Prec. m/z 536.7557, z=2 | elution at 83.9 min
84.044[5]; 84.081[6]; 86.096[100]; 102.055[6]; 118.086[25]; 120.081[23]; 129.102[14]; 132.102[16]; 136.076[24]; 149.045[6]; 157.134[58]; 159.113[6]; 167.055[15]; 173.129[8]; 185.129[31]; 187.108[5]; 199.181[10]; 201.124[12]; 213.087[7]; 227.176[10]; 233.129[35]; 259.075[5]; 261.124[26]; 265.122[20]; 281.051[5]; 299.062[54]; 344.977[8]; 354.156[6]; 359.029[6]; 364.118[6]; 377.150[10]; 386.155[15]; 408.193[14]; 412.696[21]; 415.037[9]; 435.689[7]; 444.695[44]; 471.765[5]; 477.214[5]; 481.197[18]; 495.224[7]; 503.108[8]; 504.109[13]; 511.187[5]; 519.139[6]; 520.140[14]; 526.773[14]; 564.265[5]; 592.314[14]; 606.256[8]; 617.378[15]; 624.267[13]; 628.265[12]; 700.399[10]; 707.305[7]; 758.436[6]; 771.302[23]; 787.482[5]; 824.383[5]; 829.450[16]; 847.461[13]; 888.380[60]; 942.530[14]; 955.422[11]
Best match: ALPYFSEM[Oxidation]V
How sure: 99%
Other candidates: none
PTMs: oxidation on M8
Matched intensity: 49%
Bond coverage: 5 of 8
From protein: Integrator complex subunit 11 (INTS11, Q5TA45)
Residues: 76-84
Measured neutral mass: 1071.497 Da
Peaks accounted for:
| m/z | ion |
|---|---|
| 86.096 | immonium L/I |
| 888.380 | y7 |
| 157.134 | a2 |
| 185.129 | b2 |
| 118.086 | y1 |
| 136.076 | immonium Y |
| 771.302 | internal-PYFSEM[Oxidation] |
| 120.081 | immonium F |
| 265.122 | y2 |
| 481.197 | y4 |
| 592.314 | b5 |
| 408.193 | internal-PYF |
| 624.267 | internal-PYFSE |
| 628.265 | y5 |
| 201.124 | y2-CH4SO |
| 955.422 | b8 |
| 495.224 | internal-PYFS |
| 364.118 | internal-SEM[Oxidation] |
| 102.055 | immonium E |
| 564.265 | y5-CH4SO |
| 824.383 | y7-CH4SO |
| 84.044 | immonium E-H2O |
| 511.187 | internal-FSEM[Oxidation] |

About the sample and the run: Source species: Homo sapiens. The sample: run type: fraction series; strain: SK-N-MC expressing HLA-A*02:01; material: cells; health: Ewing sarcoma; treatment: interferon gamma; dose: 100 IU/mL; time: 24 h; extract: HLA class I peptides (bb7.2 immunoprecipitation); fraction: 2. No protease was added before measurement. Spectra from Orbitrap Fusion, fragmentation method HCD.